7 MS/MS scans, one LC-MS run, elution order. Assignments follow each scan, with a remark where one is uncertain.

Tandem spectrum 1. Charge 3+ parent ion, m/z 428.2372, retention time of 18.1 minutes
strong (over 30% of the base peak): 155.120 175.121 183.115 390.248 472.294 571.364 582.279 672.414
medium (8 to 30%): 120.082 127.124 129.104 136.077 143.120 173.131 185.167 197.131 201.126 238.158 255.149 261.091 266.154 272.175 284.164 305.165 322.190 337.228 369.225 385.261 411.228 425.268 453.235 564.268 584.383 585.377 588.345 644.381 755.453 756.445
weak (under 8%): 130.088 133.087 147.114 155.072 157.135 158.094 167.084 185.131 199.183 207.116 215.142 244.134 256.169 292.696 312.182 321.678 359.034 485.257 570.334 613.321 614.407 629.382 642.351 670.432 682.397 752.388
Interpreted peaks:
y1	175.121
y2	322.190
y3	453.235
y4	582.279
y6	752.388
b6	588.345
y1-NH3	158.094
y2-NH3	305.165
y4-H2O	564.268
b6-H2O	570.334
immonium F	120.082
Peptide candidates:
#1 KTTVTGIEMFR, 99%
Intensity explained: 19% | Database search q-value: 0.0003

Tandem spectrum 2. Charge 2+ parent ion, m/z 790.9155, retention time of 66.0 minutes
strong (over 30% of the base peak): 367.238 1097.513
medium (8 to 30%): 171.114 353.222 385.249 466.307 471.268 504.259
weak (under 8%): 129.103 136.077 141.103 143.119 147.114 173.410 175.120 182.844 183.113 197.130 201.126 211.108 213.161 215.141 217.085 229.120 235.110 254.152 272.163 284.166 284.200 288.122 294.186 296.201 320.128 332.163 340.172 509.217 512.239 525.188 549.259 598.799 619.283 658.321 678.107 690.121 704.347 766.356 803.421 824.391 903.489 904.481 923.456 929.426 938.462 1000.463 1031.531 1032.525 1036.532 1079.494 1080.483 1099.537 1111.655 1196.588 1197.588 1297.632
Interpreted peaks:
y1	175.120
y4	504.259
y5	619.283
y6	766.356
y7	929.426
y8	1000.463
y9	1097.513
y9(2+)	549.259
y10	1196.588
y10(2+)	598.799
y11	1297.632
b2	171.114
b3	284.200
b4	385.249
y9-H2O	1079.494
y9-NH3	1080.483
b4-H2O	367.238
b5-H2O	466.307
a2	143.119
internal TV-H2O	183.113
internal VP	197.130
internal TV	201.126
internal VI	213.161
internal IT	215.141
internal AY	235.110
internal PAY	332.163
immonium Y	136.077
y10 iso1	1197.588
Peptide candidates:
#1 AVITVPAYFDNSQR, 99%
Intensity explained: 68% | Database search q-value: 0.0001

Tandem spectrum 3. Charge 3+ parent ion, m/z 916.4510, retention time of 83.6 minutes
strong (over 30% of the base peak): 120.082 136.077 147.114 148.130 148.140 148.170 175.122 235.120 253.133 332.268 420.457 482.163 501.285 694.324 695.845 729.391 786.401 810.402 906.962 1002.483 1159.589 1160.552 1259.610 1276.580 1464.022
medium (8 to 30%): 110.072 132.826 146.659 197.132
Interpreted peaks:
y1	175.122
y4	501.285
y6	729.391
y7	786.401
y9	1002.483
y11	1160.552
y12	1259.610
b13	1276.580
Peptide candidates:
#1 NMITGAAQM[Oxidation]DGGILVVSATDGPMPQTR, 45%
#2 NM[Oxidation]ITGAAQMDGGILVVSATDGPMPQTR, 45%
Positional isomers that this scan does not fully resolve.

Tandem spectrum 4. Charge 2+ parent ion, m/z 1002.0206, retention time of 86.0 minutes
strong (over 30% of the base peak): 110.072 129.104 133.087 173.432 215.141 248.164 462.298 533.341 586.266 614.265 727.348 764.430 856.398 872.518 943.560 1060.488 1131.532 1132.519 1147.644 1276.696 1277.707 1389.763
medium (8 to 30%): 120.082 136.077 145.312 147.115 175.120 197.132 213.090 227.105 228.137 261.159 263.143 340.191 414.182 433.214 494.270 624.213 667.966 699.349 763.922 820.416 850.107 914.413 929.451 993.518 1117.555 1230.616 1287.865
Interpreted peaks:
y1	147.115
y2	248.164
y4	462.298
y5	533.341
y8	872.518
y9	943.560
y11	1147.644
y12	1276.696
y13	1389.763
y14(2+)	763.922
b5	614.265
b6	727.348
b7	856.398
b9	1060.488
b10	1131.532
y1-H2O	129.104
a5	586.266
p-NH3(2+)	993.518
internal TL-H2O	197.132
internal TL	215.141
internal PE	227.105
internal PEL	340.191
internal FEH	414.182
immonium H	110.072
immonium F	120.082
y12 iso1	1277.707
Peptide candidates:
#1 AEFEHIEGFAPELATLTK, 99%
Intensity explained: 64% | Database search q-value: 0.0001

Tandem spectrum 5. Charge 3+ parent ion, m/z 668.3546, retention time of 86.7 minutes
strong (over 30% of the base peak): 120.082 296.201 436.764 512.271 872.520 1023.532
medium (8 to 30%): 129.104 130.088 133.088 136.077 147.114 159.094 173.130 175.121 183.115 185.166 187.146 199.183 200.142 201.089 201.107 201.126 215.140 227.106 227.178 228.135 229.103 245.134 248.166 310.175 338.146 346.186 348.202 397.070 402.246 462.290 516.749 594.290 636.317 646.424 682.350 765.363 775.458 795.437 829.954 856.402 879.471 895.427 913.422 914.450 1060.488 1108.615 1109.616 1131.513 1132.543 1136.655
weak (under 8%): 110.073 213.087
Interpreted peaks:
y1	147.114
y2	248.166
y4	462.290
y6	646.424
y7	775.458
y8	872.520
y8(2+)	436.764
b2	201.089
b7	856.402
b8	913.422
b9	1060.488
b10	1131.513
y1-H2O	129.104
y1-NH3	130.088
immonium H	110.073
immonium F	120.082
Peptide candidates:
#1 AEFEHIEGFAPELATLTK, 90%
Intensity explained: 31% | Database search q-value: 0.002

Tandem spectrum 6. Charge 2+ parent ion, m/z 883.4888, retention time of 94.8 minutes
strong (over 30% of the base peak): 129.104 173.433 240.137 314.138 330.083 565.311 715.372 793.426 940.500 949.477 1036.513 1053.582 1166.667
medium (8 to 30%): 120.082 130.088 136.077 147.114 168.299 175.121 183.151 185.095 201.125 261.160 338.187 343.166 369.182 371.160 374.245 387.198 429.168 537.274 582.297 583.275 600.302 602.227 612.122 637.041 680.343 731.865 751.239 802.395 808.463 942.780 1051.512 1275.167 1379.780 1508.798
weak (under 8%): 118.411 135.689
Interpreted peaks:
y1	175.121
y2	338.187
y4	565.311
y5	680.343
y6	793.426
y7	940.500
y8	1053.582
y9	1166.667
y11	1379.780
b5	600.302
b2-H2O	240.137
b3-H2O	369.182
b5-H2O	582.297
b5-NH3	583.275
b7-H2O	808.463
internal LF	261.160
internal ENV	343.166
internal LLF	374.245
immonium F	120.082
immonium Y	136.077
Peptide candidates:
#1 EKENVLLFIDNIYR, 99%
Intensity explained: 52% | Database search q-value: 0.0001

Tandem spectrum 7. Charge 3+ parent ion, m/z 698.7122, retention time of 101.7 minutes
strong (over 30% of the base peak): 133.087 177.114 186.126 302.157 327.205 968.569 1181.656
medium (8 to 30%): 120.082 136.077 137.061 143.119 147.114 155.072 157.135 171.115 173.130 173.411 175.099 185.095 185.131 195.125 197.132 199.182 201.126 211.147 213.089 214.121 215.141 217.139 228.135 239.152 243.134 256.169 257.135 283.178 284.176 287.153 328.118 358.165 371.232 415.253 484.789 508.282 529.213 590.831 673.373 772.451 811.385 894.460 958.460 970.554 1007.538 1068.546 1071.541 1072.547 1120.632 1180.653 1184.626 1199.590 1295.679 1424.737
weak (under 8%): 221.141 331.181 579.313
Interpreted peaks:
y1	147.114
y2	284.176
y5	673.373
y6	772.451
y8	968.569
y8(2+)	484.789
y10	1180.653
y10(2+)	590.831
y11	1295.679
y12	1424.737
b2	171.115
b3	302.157
a2	143.119
internal IAA	256.169
internal DPD	328.118
internal IED	358.165
internal PDPVV	508.282
immonium F	120.082
y10 iso1	1181.656
Peptide candidates:
#1 GLMIAAIEDPDPVVFLEHK, 90%
Intensity explained: 32% | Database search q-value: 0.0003

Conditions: The proteins underwent trypsin digestion. MS2 spectra: HCD, acquired on Orbitrap Fusion.